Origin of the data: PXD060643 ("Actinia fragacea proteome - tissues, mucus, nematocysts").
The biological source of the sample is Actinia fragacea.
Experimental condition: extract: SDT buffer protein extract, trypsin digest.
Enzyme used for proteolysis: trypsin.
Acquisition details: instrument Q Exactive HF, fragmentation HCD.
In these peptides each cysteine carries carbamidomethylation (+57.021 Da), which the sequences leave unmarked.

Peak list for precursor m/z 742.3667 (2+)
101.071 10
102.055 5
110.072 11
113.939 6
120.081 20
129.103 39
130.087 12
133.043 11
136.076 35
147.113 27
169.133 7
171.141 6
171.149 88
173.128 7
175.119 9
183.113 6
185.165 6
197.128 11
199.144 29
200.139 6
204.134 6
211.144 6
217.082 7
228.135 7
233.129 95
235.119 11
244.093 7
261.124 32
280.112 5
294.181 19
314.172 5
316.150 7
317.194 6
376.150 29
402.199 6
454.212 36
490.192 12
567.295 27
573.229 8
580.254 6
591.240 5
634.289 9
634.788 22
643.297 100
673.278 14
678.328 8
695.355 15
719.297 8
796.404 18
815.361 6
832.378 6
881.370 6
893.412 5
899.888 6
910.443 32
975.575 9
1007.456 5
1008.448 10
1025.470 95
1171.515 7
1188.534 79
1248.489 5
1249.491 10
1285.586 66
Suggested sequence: VVPYDNTQLCFK (firm, 99%)
Calculated mass: 1482.7177 Da
Error: +0.8 ppm
Explained intensity: 83%
Backbone bonds with an ion: 10 of 11
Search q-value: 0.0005
From protein: Adapter molecule crk-like (LOC116308625, A0A6P8J5I7)
Fragment assignments:
101.071 10 imm Q
102.055 5 ?
110.072 11 ?
113.939 6 ?
120.081 20 imm F
129.103 39 y1-H2O
130.087 12 y1-NH3
133.043 11 imm C(cam)
136.076 35 imm Y
147.113 27 y1
169.133 7 int. VP-CO
171.141 6 ?
171.149 88 a2
173.128 7 ?
175.119 9 ?
183.113 6 ?
185.165 6 ?
197.128 11 int. VP
199.144 29 b2
200.139 6 ?
204.134 6 ?
211.144 6 ?
217.082 7 ?
228.135 7 ?
233.129 95 int. PY-CO
235.119 11 ?
244.093 7 ?
261.124 32 int. PY
280.112 5 ?
294.181 19 y2
314.172 5 ?
316.150 7 ?
317.194 6 ?
376.150 29 int. PYD
402.199 6 ?
454.212 36 y3
490.192 12 int. PYDN
567.295 27 y4
573.229 8 ?
580.254 6 ?
591.240 5 int. PYDNT
634.289 9 y10-H2O²⁺
634.788 22 y10-NH3²⁺
643.297 100 y10²⁺
673.278 14 ?
678.328 8 y5-NH3
695.355 15 y5
719.297 8 int. PYDNTQ
796.404 18 y6
815.361 6 ?
832.378 6 ?
881.370 6 ?
893.412 5 y7-NH3
899.888 6 ?
910.443 32 y7
975.575 9 ?
1007.456 5 y8-H2O
1008.448 10 y8-NH3
1025.470 95 y8
1171.515 7 y9-NH3
1188.534 79 y9
1248.489 5 ?
1249.491 10 ?
1285.586 66 y10